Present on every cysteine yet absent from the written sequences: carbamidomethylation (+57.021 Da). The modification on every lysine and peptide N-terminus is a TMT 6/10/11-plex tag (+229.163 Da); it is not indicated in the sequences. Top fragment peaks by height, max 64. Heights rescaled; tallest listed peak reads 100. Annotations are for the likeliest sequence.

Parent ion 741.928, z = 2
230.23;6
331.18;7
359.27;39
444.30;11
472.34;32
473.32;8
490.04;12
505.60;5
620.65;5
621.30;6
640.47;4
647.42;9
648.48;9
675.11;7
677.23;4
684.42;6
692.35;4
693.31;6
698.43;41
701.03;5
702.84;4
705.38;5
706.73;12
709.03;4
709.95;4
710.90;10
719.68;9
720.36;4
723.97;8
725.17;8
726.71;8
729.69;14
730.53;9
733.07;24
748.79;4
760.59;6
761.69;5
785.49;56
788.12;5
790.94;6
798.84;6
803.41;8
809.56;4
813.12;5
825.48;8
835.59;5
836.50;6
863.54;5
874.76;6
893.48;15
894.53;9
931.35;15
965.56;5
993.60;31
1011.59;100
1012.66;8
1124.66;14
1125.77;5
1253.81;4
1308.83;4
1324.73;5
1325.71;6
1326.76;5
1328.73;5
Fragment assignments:
785.49	y7
1011.59	y9
1124.66	y10
359.27	b1
472.34	b2
698.43	b4
993.60	b7
1308.83	b10
331.18	a1
444.30	a2
733.07	prec-18^2
1012.66	y9 13C
1125.77	y10 13C
Candidates, best first:
* ELPEPVVPFAR, 99%
Chemical formula: C67[13C]4H112N15[15N]O18; Bonds covered: 5 of 10; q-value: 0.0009; Protein match: Rho GTPase-activating protein 22 (ARHGAP22, Q7Z5H3); Location: 237-247

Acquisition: Sample species: Homo sapiens. Sample conditions: fraction: 2. Digest: trypsin. The fragmentation method was CID, and the measurements were made on Orbitrap Fusion Lumos. MS2 resolution: low (0.5 m/z tolerance).